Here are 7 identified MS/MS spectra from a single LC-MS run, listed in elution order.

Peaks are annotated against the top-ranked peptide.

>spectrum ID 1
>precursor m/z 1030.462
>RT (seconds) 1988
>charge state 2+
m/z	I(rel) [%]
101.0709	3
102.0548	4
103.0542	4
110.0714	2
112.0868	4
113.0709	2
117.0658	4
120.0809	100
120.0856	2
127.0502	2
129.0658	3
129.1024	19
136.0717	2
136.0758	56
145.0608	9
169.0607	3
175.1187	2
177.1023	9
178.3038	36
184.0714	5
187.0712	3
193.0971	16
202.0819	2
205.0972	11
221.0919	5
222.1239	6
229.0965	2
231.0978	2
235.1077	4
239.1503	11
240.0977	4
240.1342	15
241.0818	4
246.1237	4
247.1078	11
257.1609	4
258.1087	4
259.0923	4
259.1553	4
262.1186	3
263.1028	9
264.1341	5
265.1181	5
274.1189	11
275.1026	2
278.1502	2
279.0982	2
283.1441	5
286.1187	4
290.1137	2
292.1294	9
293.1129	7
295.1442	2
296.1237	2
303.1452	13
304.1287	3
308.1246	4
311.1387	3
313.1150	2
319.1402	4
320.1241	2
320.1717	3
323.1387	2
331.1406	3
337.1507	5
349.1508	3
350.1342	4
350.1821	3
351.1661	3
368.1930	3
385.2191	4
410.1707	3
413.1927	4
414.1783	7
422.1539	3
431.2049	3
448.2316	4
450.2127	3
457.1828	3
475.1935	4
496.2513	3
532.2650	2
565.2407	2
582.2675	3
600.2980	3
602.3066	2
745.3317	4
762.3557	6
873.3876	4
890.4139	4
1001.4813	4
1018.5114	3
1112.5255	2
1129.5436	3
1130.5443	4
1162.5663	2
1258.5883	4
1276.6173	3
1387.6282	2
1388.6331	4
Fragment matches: y2 +YN at 296.1237, y5 +YRF at 762.3557, y6 +Q at 890.4139, y7 +K at 1018.5114, b2 +SG at 145.0608, b3 +F at 292.1294, b4 +G at 349.1508, y2-NH3 at 279.0982, y4-NH3 at 582.2675, y5-NH3 at 745.3317, y6-NH3 at 873.3876, y7-NH3 at 1001.4813, y8-NH3 at 1129.5436, y9-NH3 at 1258.5883, y10-NH3 at 1387.6282, b2-H2O at 127.0502, b3-H2O at 274.1189, b4-H2O at 331.1406, b6-H2O at 475.1935, a2 at 117.0658, a3 at 264.1341, GSG-H2O internal at 184.0714, GSG internal at 202.0819, GFG internal at 262.1186, SGY-H2O internal at 290.1137, SGY internal at 308.1246, GYE internal at 350.1342, QKQ internal at 385.2191, YEE internal at 422.1539, QYR internal at 448.2316, imm Q at 101.0709, imm E at 102.0548, imm R-NH3 at 112.0868, imm F at 120.0809, imm Y at 136.0758, y10-NH3 13C at 1388.6331
Best candidate: SGFGSGYEEQKQYRFYN, probability 90%
Elemental formula: C93H126N24O30; Calculated mass: 2058.9072 Da; Share of listed intensity explained: 47%; Cleavages seen: 7 of 16; Measured neutral mass: 2058.909 Da; Order taken from the database: S1-G2, S5-Q10, Y13-F15, Y16-N17

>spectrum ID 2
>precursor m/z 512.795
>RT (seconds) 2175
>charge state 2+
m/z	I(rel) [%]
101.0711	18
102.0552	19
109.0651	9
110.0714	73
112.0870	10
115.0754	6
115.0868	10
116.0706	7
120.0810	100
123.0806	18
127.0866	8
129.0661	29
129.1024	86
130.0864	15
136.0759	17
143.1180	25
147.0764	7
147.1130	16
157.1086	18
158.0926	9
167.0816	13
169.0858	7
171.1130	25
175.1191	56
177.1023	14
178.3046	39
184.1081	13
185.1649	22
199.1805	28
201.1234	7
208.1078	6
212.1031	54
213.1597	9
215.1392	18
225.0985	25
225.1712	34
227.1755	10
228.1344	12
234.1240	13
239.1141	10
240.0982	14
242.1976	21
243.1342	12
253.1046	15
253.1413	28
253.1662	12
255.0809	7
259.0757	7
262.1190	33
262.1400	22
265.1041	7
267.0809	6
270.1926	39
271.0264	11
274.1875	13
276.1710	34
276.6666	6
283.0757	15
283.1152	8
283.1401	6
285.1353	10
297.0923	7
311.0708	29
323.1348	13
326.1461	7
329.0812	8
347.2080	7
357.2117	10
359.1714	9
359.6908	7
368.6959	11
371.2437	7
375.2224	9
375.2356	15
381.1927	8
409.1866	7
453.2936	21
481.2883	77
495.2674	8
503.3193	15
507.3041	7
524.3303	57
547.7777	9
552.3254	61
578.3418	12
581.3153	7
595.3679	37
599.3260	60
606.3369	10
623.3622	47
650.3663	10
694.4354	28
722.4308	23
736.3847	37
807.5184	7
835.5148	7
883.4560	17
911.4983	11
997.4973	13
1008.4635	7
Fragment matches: y1 +K at 147.1130, y2 +D at 262.1400, y3 +L at 375.2224, y4 +K at 503.3193, y8 at 911.4983, b2 +LG at 171.1130, b3 +G at 228.1344, b6 +FFK at 650.3663, y1-H2O at 129.1024, y1-NH3 at 130.0864, y3-H2O at 357.2117, a2 at 143.1180, imm F at 120.0810
Best candidate: LGGFFKLDK, probability 90%
Elemental formula: C50H77N11O12; Calculated mass: 1023.5753 Da; Share of listed intensity explained: 18%; Cleavages seen: 7 of 8; Measured neutral mass: 1023.575 Da; Order taken from the database: none

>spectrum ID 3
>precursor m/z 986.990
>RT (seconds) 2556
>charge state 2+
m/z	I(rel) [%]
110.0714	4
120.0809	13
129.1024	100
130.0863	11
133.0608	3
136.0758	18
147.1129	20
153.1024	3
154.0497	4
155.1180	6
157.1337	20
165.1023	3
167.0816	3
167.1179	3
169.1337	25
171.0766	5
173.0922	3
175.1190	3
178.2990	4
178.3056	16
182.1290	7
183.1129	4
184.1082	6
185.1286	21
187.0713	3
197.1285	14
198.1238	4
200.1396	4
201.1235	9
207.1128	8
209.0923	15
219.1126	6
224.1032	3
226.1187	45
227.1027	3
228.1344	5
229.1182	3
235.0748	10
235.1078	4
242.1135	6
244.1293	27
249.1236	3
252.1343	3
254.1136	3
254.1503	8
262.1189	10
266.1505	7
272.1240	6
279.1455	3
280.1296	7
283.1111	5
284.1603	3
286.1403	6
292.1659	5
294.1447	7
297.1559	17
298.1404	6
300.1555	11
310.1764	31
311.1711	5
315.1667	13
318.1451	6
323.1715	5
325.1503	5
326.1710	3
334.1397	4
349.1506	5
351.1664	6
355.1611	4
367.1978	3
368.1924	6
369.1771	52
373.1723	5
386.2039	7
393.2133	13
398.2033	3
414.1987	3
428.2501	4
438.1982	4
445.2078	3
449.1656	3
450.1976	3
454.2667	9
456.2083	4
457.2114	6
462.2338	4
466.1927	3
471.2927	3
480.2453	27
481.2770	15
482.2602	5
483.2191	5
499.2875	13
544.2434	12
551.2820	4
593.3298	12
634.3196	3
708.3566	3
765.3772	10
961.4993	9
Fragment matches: y1 +K at 147.1129, y2 +Y at 310.1764, y3 +M(+15.99) at 457.2114, y4 +S at 544.2434, b2 +LA at 185.1286, b3 +D at 300.1555, b4 +K at 428.2501, b5 +A at 499.2875, y1-H2O at 129.1024, y1-NH3 at 130.0863, y2-H2O at 292.1659, y3-CH4SO at 393.2133, y4-CH4SO at 480.2453, y5-CH4SO at 593.3298, y6-CH4SO at 708.3566, y7-CH4SO at 765.3772, y9-CH4SO at 961.4993, b2-H2O at 167.1179, b5-H2O at 481.2770, b5-NH3 at 482.2602, a2 at 157.1337, a5 at 471.2927, PVG internal at 254.1503, VGD internal at 272.1240, GDI internal at 286.1403, NPV internal at 311.1711, ADK internal at 315.1667, SFN internal at 349.1506, NPVG internal at 368.1924, PVGD internal at 369.1771, GDIS internal at 373.1723, ADKA internal at 386.2039, TSFN internal at 450.1976, imm F at 120.0809, imm Y at 136.0758
Best candidate: LADKATSFNPVGDISM(+15.99)YK, probability 90%
Elemental formula: C87H137N21O29S; Calculated mass: 1971.9612 Da; Share of listed intensity explained: 54%; Cleavages seen: 8 of 17; Measured neutral mass: 1971.965 Da; Order taken from the database: L1-A2, T6-I14

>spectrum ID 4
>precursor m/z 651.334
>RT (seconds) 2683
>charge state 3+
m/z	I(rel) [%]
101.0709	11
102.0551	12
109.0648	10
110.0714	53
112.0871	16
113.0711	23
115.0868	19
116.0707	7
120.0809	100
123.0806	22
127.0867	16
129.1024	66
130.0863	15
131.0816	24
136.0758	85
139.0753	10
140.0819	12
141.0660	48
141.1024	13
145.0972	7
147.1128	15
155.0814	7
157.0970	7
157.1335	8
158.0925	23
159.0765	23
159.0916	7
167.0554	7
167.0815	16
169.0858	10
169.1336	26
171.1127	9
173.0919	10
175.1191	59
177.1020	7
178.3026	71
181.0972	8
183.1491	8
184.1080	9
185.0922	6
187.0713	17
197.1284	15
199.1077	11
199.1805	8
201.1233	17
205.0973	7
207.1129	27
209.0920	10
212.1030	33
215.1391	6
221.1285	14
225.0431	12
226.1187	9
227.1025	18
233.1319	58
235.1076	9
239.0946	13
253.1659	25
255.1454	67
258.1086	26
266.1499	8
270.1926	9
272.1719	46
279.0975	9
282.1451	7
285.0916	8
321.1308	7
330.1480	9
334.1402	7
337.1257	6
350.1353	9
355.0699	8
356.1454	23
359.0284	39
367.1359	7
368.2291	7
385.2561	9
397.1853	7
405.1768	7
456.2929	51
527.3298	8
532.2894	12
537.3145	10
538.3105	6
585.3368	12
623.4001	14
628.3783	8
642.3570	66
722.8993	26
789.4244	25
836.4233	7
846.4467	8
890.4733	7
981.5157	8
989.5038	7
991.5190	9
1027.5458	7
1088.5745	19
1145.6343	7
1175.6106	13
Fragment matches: y1 +R at 175.1191, y2 +P at 272.1719, y3 +L at 385.2561, y4 +A at 456.2929, y5 +E at 585.3368, y6 +G at 642.3570, y7 +F at 789.4244, y8 +T at 890.4733, y9 +T at 991.5190, y10 +P at 1088.5745, y11 +S at 1175.6106, y13^2+ +LR at 722.8993, b2 +GT at 159.0765, y1-NH3 at 158.0925, y2-NH3 at 255.1454, y3-NH3 at 368.2291, b2-H2O at 141.0660, b3-H2O at 212.1030, a2 at 131.0816, TA-CO internal at 145.0972, TA-H2O internal at 155.0814, SP-CO internal at 157.0970, SP-H2O internal at 167.0815, PT-CO internal at 171.1127, TA internal at 173.0919, FG-CO internal at 177.1020, PT-H2O internal at 181.0972, SP internal at 185.0922, GE internal at 187.0713, PT internal at 199.1077, FG internal at 205.0973, AY-CO internal at 207.1129, AY internal at 235.1076, GEA internal at 258.1086, LR internal at 270.1926, YD internal at 279.0975, FGE internal at 334.1402, AYD internal at 350.1353, FGEA internal at 405.1768, imm E at 102.0551, imm R-NH3 at 112.0871, imm F at 120.0809, imm Y at 136.0758
Best candidate: GTAYDLRSPTTFGEALPR, probability 99%
Elemental formula: C86H134N24O28; Calculated mass: 1950.9799 Da; Share of listed intensity explained: 53%; Cleavages seen: 13 of 17; Measured neutral mass: 1950.980 Da; Order taken from the database: G1-T2, A3-D5, L6-R7

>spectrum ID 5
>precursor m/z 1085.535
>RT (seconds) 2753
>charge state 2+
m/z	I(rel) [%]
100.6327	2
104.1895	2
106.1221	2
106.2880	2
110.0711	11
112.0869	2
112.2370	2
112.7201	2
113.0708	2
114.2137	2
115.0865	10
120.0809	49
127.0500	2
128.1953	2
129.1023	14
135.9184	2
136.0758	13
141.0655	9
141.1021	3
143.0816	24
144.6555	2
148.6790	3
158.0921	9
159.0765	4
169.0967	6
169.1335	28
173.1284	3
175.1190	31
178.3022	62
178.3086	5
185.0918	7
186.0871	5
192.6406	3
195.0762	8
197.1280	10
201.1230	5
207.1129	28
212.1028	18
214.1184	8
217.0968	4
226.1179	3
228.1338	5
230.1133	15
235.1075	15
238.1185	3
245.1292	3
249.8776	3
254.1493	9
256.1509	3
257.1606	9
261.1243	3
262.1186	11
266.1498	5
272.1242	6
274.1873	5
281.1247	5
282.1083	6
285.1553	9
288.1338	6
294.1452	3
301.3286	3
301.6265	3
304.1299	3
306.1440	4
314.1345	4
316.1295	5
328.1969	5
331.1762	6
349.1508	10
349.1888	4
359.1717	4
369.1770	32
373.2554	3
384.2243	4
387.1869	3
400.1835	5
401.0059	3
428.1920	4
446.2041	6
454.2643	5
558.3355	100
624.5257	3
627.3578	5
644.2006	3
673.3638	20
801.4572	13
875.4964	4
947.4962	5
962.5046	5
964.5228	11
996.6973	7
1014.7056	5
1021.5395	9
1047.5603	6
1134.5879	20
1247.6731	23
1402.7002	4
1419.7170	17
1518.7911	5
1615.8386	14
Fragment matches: y1 +R at 175.1190, y2 +V at 274.1873, y6 at 558.3355, y7 +D at 673.3638, y8 +K at 801.4572, y9 +Y at 964.5228, b2 +AA at 143.0816, b3 +S at 230.1133, y1-NH3 at 158.0921, y2-NH3 at 257.1606, y3-NH3 at 328.1969, y9-NH3 at 947.4962, y10-CH4SO at 1047.5603, y11-CH4SO at 1134.5879, y12-CH4SO at 1247.6731, y14-CH4SO at 1419.7170, y15-CH4SO at 1518.7911, y16-CH4SO at 1615.8386, b3-H2O at 212.1028, b4-H2O at 359.1717, a2 at 115.0865, GGV internal at 214.1184, GVA internal at 228.1338, PVG internal at 254.1493, VGD internal at 272.1242, GGVA internal at 285.1553, ASF-H2O internal at 288.1338, ASF internal at 306.1440, SFN internal at 349.1508, PVGD internal at 369.1770, SFNP internal at 446.2041, imm R-NH3 at 112.0869, imm F at 120.0809, imm Y at 136.0758
Best candidate: AASFNPVGDISM(+15.99)YKDGGVAVR, probability 90%
Elemental formula: C94H148N26O31S; Calculated mass: 2169.0525 Da; Share of listed intensity explained: 56%; Cleavages seen: 8 of 20; Measured neutral mass: 2169.055 Da; Order taken from the database: F4-M12, G16-A19

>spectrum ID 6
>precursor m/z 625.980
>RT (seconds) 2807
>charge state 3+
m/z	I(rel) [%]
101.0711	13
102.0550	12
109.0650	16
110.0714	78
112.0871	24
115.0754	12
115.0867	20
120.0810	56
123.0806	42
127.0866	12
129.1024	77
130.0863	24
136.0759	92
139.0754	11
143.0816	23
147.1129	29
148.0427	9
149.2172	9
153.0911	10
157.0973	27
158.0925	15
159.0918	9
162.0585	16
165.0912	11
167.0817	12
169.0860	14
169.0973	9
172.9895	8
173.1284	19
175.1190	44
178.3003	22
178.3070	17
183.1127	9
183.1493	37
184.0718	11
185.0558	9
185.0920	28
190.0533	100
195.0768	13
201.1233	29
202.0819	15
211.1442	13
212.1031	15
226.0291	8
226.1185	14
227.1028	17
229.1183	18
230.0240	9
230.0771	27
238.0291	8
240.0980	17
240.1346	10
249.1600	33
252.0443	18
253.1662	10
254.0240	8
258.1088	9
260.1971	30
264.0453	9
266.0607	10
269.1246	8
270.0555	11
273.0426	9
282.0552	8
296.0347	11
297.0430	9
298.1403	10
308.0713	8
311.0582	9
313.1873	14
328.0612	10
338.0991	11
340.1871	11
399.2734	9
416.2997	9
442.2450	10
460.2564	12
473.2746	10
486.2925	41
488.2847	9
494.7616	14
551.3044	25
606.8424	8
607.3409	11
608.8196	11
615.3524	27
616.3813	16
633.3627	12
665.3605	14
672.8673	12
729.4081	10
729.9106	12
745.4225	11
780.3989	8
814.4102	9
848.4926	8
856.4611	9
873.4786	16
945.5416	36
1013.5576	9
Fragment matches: y1 +K at 147.1129, y2 +L at 260.1971, y3 +R at 416.2997, y5 +AE at 616.3813, y6 +E at 745.4225, y7 +Q at 873.4786, y10^2+ +SLR at 615.3524, y11^2+ +D at 672.8673, y12^2+ +L at 729.4081, b1 +(+42.01)-M(+15.99) at 190.0533, y1-H2O at 129.1024, y1-NH3 at 130.0863, y3-NH3 at 399.2734, y7-NH3 at 856.4611, y10-NH3^2+ at 606.8424, b2-CH4SO at 240.0980, a1 at 162.0585, imm Q at 101.0711, imm E at 102.0550, imm R-NH3 at 112.0871, y10-NH3^2+ 13C at 607.3409, y12^2+ 13C at 729.9106
Best candidate: (+42.01)-M(+15.99)NDLDSLRQEAERLK, probability 99%
Elemental formula: C76H130N24O29S; Calculated mass: 1874.9156 Da; Share of listed intensity explained: 27%; Cleavages seen: 10 of 14; Measured neutral mass: 1874.918 Da; Order taken from the database: N2-D3, S6-R8, A11-E12

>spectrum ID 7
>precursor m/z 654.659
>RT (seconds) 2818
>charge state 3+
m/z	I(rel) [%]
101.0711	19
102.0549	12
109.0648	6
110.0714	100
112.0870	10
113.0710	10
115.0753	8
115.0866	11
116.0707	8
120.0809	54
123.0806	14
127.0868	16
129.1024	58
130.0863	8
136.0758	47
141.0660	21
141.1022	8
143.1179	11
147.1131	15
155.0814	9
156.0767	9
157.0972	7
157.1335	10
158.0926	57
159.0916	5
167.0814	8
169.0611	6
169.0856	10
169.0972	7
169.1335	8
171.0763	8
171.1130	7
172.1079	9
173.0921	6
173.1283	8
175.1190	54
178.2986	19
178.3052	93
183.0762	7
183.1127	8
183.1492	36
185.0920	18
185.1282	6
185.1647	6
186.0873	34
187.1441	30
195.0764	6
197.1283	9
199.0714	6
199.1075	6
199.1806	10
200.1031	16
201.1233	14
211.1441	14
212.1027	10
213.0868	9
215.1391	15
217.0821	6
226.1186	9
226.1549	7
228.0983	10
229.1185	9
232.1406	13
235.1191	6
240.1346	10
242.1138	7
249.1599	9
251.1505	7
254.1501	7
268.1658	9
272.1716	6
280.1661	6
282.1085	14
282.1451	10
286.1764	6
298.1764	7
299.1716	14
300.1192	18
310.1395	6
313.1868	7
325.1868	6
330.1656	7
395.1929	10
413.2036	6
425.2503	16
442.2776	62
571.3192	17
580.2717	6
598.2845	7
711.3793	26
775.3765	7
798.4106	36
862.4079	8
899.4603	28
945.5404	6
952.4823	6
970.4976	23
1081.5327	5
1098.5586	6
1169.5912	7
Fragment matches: y1 +R at 175.1190, y2 +G at 232.1406, y4 +PI at 442.2776, y5 +E at 571.3192, y7 +GM(+15.99) at 775.3765, y8 +S at 862.4079, b2 +NA at 186.0873, b3 +L at 299.1716, y4-NH3 at 425.2503, y7-CH4SO at 711.3793, y8-CH4SO at 798.4106, y9-CH4SO at 899.4603, y10-CH4SO at 970.4976, y11-CH4SO at 1098.5586, y12-CH4SO at 1169.5912, b2-NH3 at 169.0611, b3-NH3 at 282.1451, b6-H2O at 598.2845, a2 at 158.0926, PIG internal at 268.1658, TLA internal at 286.1764, LAQ internal at 313.1868, LDT internal at 330.1656, imm Q at 101.0711, imm E at 102.0549, imm R-NH3 at 112.0870
Best candidate: NALDTTLAQATSGM(+15.99)EPIGR, probability 90%
Elemental formula: C80H136N24O31S; Calculated mass: 1960.9524 Da; Share of listed intensity explained: 33%; Cleavages seen: 8 of 18; Measured neutral mass: 1960.955 Da; Order taken from the database: N1-A2, D4-T11, G13-M14, P16-I17

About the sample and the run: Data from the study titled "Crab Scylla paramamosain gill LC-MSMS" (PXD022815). Organism of origin: Scylla paramamosain. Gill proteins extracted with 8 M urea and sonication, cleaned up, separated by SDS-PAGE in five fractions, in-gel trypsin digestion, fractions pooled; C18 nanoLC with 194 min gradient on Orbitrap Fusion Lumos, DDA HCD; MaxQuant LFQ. Proteolysis was carried out with trypsin. Acquisition details: instrument Orbitrap Fusion Lumos, fragmentation HCD.